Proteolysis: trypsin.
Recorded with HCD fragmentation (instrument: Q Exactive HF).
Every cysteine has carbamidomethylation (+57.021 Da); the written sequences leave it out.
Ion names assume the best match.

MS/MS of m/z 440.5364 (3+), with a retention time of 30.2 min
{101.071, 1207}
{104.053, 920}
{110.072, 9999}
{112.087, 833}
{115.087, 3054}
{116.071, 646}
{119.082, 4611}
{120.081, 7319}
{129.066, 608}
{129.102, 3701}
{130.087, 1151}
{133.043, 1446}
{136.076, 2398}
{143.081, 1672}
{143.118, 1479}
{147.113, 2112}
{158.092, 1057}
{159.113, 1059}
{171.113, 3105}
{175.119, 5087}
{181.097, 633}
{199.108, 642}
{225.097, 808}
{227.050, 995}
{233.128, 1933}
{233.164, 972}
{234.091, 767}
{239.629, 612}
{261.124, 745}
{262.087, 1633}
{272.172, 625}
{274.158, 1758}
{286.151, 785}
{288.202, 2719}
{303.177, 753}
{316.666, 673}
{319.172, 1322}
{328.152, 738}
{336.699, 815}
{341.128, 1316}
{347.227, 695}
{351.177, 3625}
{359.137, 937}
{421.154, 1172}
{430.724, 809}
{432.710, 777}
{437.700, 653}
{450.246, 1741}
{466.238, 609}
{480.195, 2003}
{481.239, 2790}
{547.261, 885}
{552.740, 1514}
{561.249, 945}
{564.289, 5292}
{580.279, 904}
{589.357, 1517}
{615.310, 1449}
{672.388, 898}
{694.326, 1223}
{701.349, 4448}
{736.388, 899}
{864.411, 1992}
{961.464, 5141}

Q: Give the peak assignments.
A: y1 +R 175.119, y2 +Q 303.177, y3 +F 450.246, y4 +N 564.289, y5 +H 701.349, y5^2 351.177, y6 +Y 864.411, y6^2 432.710, y7 +P 961.464, y7^2 481.239, y8^2 +C 561.249, b2 +PT 199.108, b3 +C 359.137, y1-NH3 158.092, y2-NH3 286.151, y4-NH3 547.261, y8-NH3^2 552.740, b2-H2O 181.097, b3-H2O 341.128, a2 171.113, int. PY-CO 233.128, int. TC-CO 234.091, int. PY 261.124, int. TC 262.087, int. CPY 421.154, Q immonium 101.071, H immonium 110.072, R-NH3 immonium 112.087, F immonium 120.081, C(cam) immonium 133.043, Y immonium 136.076

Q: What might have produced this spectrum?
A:
* PTCPYHNFQR (confident)

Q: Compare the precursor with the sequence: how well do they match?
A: The error is -0.2 ppm relative to the theoretical m/z of 440.5365.

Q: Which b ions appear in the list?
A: b2 and b3.